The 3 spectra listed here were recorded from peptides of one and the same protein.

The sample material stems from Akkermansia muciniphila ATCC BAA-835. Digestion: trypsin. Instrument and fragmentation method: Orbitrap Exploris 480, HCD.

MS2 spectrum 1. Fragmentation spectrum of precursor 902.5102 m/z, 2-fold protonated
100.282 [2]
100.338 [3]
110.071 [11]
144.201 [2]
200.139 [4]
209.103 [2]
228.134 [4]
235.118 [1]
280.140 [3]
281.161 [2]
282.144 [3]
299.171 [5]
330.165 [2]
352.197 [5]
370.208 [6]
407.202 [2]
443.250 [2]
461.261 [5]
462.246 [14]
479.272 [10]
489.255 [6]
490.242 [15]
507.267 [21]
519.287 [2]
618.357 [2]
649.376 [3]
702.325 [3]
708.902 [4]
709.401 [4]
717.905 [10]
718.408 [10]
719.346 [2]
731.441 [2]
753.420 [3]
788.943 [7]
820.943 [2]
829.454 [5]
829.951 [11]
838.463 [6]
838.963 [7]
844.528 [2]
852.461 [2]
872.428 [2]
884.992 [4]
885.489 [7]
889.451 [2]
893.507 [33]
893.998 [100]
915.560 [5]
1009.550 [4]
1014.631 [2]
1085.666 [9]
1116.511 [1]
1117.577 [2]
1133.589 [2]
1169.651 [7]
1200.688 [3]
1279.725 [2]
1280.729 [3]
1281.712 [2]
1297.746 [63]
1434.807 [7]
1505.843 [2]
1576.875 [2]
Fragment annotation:
Imm-H	110.071
a2	200.139
int(AH)	209.103
b2	228.134
int(HP)	235.118
int(AAH)	280.140
b3-H2O	281.161
b3-NH3	282.144
b3	299.171
b4-H2O	352.197
b4	370.208
a5	479.272
b5-H2O	489.255
b5-NH3	490.242
b5	507.267
y4	519.287
y5	618.357
y12++	649.376
b7-NH3	702.325
y13-H2O++	708.902
y13-H2O++ isotope	709.401
y13++	717.905
y13++ isotope	718.408
b7	719.346
y6	731.441
y14++	753.420
y15++	788.943
b16-NH3++	820.943
b16++	829.454
y7	844.528
b9-NH3	872.428
b9	889.451
prec-H2O++	893.507
prec-NH3++	893.998
y8	915.560
y9	1014.631
y10	1085.666
y11	1200.688
y12-H2O	1279.725
y12-NH3	1280.729
y12	1297.746
y13	1434.807
y14	1505.843
y15	1576.875
Plausible peptides:
  QVAAHPDAVALIVRSEK (near certain)

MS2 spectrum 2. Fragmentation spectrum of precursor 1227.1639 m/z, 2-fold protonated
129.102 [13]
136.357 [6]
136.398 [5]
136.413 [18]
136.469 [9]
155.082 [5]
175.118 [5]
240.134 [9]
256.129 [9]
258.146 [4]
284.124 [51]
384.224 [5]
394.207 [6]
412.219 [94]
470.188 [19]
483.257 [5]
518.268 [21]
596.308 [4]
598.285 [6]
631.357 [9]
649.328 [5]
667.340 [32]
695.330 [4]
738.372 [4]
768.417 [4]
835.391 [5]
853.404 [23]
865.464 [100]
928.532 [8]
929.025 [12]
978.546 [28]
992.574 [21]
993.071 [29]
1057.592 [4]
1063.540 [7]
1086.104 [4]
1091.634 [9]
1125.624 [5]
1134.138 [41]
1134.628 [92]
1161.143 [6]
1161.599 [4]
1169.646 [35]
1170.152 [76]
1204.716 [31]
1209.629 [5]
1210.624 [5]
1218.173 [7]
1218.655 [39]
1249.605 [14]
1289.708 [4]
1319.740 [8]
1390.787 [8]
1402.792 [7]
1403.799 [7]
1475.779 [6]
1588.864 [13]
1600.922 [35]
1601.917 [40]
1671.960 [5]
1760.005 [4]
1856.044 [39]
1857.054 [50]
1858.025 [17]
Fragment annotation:
int(PG)	155.082
y1	175.118
int(EK-H2O)	240.134
a3	256.129
int(EK)	258.146
b3	284.124
int(KPSA)	384.224
int(PGEK)	412.219
b5	470.188
y5	518.268
int(PGEKPS)	596.308
b6	598.285
y6	631.357
a7	667.340
b7	695.330
y7	768.417
b9-H2O	835.391
b9	853.404
y8	865.464
y18++	928.532
y9	978.546
y19++	992.574
y19++ isotope	993.071
b11	1063.540
y10	1091.634
y22-NH3++	1125.624
y22++	1134.138
y23-NH3++	1161.143
y23++	1169.646
y23++ isotope	1170.152
y11	1204.716
prec-H2O++	1218.173
prec-NH3++	1218.655
b13	1249.605
y12	1319.740
y13	1390.787
b15	1475.779
b16	1588.864
y15	1600.922
y15 isotope	1601.917
y16	1671.960
y18	1856.044
y18 isotope	1857.054
Plausible peptides:
  DAPGEKPSAPIADLILPHLGANTR (near certain)

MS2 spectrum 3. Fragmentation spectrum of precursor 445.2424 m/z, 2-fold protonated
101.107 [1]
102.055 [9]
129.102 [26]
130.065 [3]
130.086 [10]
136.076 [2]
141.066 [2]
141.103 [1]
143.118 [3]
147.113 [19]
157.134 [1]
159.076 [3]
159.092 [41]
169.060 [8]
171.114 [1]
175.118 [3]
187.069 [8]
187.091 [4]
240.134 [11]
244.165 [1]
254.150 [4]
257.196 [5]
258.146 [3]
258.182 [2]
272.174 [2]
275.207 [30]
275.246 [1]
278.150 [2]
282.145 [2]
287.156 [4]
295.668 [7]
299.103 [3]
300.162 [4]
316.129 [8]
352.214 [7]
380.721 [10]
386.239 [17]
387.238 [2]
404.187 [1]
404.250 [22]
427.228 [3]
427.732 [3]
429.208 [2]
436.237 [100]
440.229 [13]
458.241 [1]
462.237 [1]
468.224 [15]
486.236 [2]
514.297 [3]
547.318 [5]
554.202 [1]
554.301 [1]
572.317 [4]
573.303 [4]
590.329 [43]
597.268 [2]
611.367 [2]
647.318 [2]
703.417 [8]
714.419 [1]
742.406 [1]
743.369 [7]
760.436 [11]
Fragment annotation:
Imm-K	101.107
a1	102.055
y1-H2O	129.102
y1-NH3	130.086
int(GL-CO)	143.118
y1	147.113
a2	159.076
Imm-W	159.092
b2-H2O	169.060
int(GL)	171.114
b2	187.069
int(EK-H2O)	240.134
y2-H2O	257.196
int(EK)	258.146
y2-NH3	258.182
y2	275.207
b3-H2O	282.145
y4-NH3++	287.156
y4++	295.668
int(WE)	316.129
y5++	352.214
y6++	380.721
y3-H2O	386.239
y3	404.250
prec-H2O++	436.237
a4	458.241
b4-H2O	468.224
b4	486.236
y4-H2O	572.317
y4-NH3	573.303
y4	590.329
b5-H2O	597.268
y5	703.417
b6	743.369
y6	760.436
Plausible peptides:
  EGLWEKK (near certain)

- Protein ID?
  D-3-phosphoglycerate dehydrogenase (Amuc_0705, B2UQ07).

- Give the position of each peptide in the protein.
  QVAAHPDAVALIVRSEK (36-52), EGLWEKK (124-130), DAPGEKPSAPIADLILPHLGANTR (259-282).

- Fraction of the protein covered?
  Coverage: 48 of 523 residues, 9%.